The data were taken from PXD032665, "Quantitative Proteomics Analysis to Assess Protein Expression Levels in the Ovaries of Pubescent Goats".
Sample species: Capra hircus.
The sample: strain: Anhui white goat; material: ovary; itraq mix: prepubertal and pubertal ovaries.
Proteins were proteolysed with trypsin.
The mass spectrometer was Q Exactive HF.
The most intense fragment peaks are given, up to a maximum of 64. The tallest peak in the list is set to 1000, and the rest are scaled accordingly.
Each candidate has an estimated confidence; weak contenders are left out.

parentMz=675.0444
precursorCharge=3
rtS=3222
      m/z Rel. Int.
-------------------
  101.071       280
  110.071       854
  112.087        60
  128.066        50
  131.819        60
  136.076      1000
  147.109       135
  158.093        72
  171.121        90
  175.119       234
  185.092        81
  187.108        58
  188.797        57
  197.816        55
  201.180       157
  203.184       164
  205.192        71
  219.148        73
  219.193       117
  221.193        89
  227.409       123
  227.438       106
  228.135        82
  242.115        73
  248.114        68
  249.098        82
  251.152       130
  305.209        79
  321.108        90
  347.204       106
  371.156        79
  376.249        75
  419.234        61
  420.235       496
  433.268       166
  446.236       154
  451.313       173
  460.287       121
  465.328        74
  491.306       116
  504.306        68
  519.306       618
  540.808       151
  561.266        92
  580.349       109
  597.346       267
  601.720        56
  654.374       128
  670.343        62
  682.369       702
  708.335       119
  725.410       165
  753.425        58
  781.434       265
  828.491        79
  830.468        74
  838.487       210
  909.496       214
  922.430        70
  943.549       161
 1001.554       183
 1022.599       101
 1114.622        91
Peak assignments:
imm. Q 101.071
imm. H 110.071
imm. R-NH3 112.087
imm. Y 136.076
y1-NH3 158.093
y1 175.119
VQ internal 228.135
HL internal 251.152
whole tag 305.209
y3 347.204
b1 420.235
y4 460.287
a2 491.306
b2 519.306
y5 597.346
a3 654.374
b3 682.369
y6 725.410
b4 781.434
b11-NH3++ 830.468
y7 838.487
b5 909.496
y8 1001.554
b6 1022.599
y9 1114.622
Putative peptide: [+304.2054]-DVYVQLYLQHLTAR (99%)
Precursor mass error: -4.5 ppm
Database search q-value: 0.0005
Source protein: Thymopoietin (TMPO, A0A452E7H8)
Location: 35-48
Protein's organism: Capra hircus
Precursor neutral mass: 2022.111 Da
Order not fixed by the main ion series: T12-A13